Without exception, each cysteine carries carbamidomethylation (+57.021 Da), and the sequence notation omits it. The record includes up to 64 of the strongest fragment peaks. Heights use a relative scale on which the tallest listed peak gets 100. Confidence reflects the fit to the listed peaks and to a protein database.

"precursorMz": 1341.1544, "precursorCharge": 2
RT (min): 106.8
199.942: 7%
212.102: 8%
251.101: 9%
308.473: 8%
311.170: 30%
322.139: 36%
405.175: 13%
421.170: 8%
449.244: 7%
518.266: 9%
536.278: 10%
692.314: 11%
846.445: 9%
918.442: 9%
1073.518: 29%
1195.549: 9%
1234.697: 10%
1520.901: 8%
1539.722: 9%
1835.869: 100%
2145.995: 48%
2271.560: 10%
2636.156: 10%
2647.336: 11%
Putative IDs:
#1 SYAITPNVPEAETLTGMTISSLDDR, 90%
Formula: C114H185N29O43S
Theoretical neutral mass: 2680.2902 Da
Share of listed intensity explained: 79%
Backbone bonds with an ion: 8 of 24
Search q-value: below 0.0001
Protein's organism: Bacillus subtilis
Precursor neutral mass: 2680.294 Da
Assigned peaks: 405.18 = y3; 518.27 = y4; 692.31 = y6; 1195.55 = y11; 1835.87 = y17; 918.44 = y17++; 2146.00 = y20; 1073.52 = y20++; 251.10 = b2; 322.14 = b3; 536.28 = b5; 846.45 = b8; 212.10 = internal PN; 311.17 = internal PNV

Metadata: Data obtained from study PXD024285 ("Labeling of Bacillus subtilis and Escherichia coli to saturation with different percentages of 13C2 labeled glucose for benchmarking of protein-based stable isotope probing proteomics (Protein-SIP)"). Species listed for the study: Escherichia coli and Bacillus subtilis subsp. subtilis 6051-HGW. Experimental condition: strain: ATCC 6051; material: cells; medium: Bacillus minimal medium with glucose; treatment: glucose-2-13C labeling; dose: 0% 13C2 glucose (natural abundance). Digestion: trypsin. Precursors were fragmented using HCD; instrument: Q Exactive Plus.